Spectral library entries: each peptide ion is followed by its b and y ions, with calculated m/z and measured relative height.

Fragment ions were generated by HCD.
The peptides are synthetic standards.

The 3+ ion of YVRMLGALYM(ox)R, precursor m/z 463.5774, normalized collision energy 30
175.119 12 y1
210.124 5 b3++
243.112 10 y3++
263.139 11 b2
275.644 3 b4++
299.655 15 y4++
322.154 22 y2
360.697 1 b6++
419.240 17 b3
485.218 100 y3
550.281 16 b4
563.797 22 y9++
598.302 35 y4
613.331 16 y10++
663.365 17 b5
669.339 7 y5
720.386 50 b6
726.360 17 y6
791.423 86 b7
904.507 10 b8

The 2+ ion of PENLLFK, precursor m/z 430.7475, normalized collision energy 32
147.113 76 y1
227.103 49 b2
294.181 100 y2
341.146 79 b3
407.265 33 y3
454.230 75 b4
520.349 13 y4
567.314 17 b5
634.392 46 y5
714.382 2 b6
763.435 77 y6

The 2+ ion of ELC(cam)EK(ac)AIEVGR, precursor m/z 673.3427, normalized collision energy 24
175.119 4 y1
232.140 47 y2
243.134 11 b2
331.209 30 y3
403.165 10 b3
407.743 2 y7++
460.251 82 y4
472.264 4 y8++
532.207 4 b4
552.279 100 y9++
573.336 43 y5
608.821 8 y10++
644.373 72 y6
702.313 9 b5
773.350 14 b6
814.478 34 y7
886.434 11 b7
943.521 33 y8
1015.477 6 b8
1103.551 26 y9
1114.545 6 b9

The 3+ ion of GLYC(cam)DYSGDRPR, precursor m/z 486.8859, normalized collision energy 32
171.113 9 b2
175.119 7 y1
214.640 9 y3++
272.172 10 y2
300.664 1 y5++
334.176 2 b3
344.180 5 y6++
425.712 50 y7++
428.273 15 y3
483.225 38 y8++
563.241 100 y9++
600.321 2 y5
644.772 99 y10++
687.353 4 y6
850.417 2 y7
965.444 2 y8

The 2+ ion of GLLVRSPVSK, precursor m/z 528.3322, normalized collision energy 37
147.113 63 y1
171.113 44 b2
234.145 100 y2
284.197 25 b3
313.703 4 b6++
333.213 2 y3
362.229 10 b7++
383.265 3 b4
386.737 3 y7++
430.266 8 y4
443.279 22 y8++
499.821 5 y9++
517.298 7 y5
539.366 25 b5
626.398 35 b6
673.399 22 y6
723.451 7 b7
772.468 49 y7
822.520 76 b8
885.552 57 y8
909.552 27 b9

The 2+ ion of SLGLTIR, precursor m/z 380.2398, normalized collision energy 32
175.119 15 y1
201.123 12 b2
258.145 4 b3
288.203 3 y2
389.251 11 y3
502.335 6 y4
559.356 100 y5
672.440 2 y6

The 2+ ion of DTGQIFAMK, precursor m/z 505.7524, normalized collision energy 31
147.113 21 y1
217.082 37 b2
278.153 22 y2
349.190 33 y3
402.162 8 b4
448.239 2 y8++
496.259 51 y4
515.246 2 b5
609.343 47 y5
737.401 13 y6
794.423 100 y7
895.471 2 y8

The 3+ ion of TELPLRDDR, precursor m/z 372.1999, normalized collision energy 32
175.119 69 y1
231.098 34 b2
281.141 3 y4++
290.146 100 y2
337.683 8 y5++
386.209 91 y6++
405.173 11 y3
442.751 85 y7++
507.272 37 y8++
771.411 2 y6